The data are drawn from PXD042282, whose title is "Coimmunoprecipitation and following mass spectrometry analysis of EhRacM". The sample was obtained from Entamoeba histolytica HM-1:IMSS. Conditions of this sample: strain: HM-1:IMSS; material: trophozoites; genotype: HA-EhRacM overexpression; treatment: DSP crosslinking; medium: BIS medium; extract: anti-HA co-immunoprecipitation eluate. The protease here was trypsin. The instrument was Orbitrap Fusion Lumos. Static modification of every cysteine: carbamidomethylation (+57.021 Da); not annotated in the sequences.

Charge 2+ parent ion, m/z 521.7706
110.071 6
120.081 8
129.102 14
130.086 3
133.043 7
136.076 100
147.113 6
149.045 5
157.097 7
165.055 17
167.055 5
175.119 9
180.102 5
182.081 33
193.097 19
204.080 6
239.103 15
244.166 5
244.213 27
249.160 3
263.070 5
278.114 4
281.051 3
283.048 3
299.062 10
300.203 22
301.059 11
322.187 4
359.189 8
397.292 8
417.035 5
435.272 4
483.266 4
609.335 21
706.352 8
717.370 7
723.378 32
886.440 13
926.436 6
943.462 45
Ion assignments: 175.119 is y1+, 322.187 is y2+, 435.272 is y3+, 609.335 is y5+, 723.378 is y6+, 886.440 is y7+, 943.462 is y8+, 157.097 is b2+, 706.352 is y6-NH3+, 926.436 is y8-NH3+, 129.102 is a2+, 278.114 is YN internal, 120.081 is F immonium, 136.076 is Y immonium
Best hit: VGYNSSLFR, confident
Chemical formula: C47H71N13O14; Calculated monoisotopic mass: 1041.5243 Da; Precursor error: +2.2 ppm; Bonds covered: 7 of 8; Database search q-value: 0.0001; Source protein: Leucine-rich repeat containing protein (EHI_177990, C4M553); Neutral mass: 1041.527 Da; Order not shown by the fragments: none